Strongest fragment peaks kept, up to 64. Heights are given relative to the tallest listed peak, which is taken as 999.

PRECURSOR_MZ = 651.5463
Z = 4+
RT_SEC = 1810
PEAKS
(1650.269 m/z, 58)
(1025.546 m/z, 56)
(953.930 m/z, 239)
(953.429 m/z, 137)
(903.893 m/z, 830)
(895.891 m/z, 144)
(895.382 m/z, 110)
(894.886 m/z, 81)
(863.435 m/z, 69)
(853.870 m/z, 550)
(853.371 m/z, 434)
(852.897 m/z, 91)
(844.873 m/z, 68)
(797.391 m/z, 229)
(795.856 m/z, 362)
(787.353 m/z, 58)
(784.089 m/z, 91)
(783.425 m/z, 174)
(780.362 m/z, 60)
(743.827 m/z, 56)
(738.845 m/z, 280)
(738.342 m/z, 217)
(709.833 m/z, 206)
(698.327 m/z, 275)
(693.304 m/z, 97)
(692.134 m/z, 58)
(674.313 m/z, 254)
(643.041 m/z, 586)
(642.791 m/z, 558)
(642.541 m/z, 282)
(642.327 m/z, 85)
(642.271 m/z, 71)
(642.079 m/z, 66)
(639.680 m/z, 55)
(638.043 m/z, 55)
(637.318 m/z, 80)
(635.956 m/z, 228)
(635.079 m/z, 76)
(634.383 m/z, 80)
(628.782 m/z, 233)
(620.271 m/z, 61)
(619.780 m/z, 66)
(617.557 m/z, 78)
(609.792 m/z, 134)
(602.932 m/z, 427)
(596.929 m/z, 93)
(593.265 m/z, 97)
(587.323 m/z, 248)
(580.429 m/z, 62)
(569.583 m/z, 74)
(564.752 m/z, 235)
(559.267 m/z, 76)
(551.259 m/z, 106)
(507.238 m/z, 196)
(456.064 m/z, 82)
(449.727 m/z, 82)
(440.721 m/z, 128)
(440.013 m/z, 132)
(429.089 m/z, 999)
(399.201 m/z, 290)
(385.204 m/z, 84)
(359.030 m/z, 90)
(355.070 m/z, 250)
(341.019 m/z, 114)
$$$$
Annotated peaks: y_9^2 (559.267), y_10^2 +T (609.792), y_11^2 +E (674.313), y_12^2 +A (709.833), y_13^2 +G (738.342), y_14^2 +D (795.856), y_15^2 +D (853.371), y_16^2 +T (903.893), y_16^3 (602.932), y_17^2 +V (953.429), y_17^3 (635.956), b_5 (551.259), b_6 +F (698.327), b_7 +V (797.391), b_7^2 (399.201), b_8^2 +T (449.727), b_9^2 +D (507.238), b_10^2 +D (564.752), b_11^2 +G (593.265), b_12^2 +A (628.782), b_13^2 +E (693.304), b_14^2 +T (743.827), y_16-H2O^2 (894.886), y_16-NH3^2 (895.382), b_7-NH3 (780.362), b_8-H2O^2 (440.721), b_12-H2O^2 (619.780), b_12-NH3^2 (620.271), y_13^2 13C (738.845), y_15^2 13C (853.870), y_16-NH3^2 13C (895.891), y_17^2 13C (953.930)
Plausible peptides:
1. QHGEVFVTDDGAETDLDLGHYER: 90%
Elemental formula: C111H163N31O42
Theoretical neutral mass: 2602.1572 Da
Matched intensity: 58%
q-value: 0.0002
Specificity: one end was not made by the enzyme
Stretches of unproven order: Q1-V5, D15-R23

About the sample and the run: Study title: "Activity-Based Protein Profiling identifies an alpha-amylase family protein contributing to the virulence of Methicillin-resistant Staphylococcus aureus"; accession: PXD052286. Derived from Staphylococcus aureus. Sample details: strain: USA300 JE2; material: cells; medium: tryptic soy agar with 100 mM MgCl2; time: 24 h growth; extract: streptavidin enrichment of probe-labelled proteins. Enzyme used for proteolysis: trypsin. The measurements used LTQ Orbitrap as the mass spectrometer and CID for fragmentation.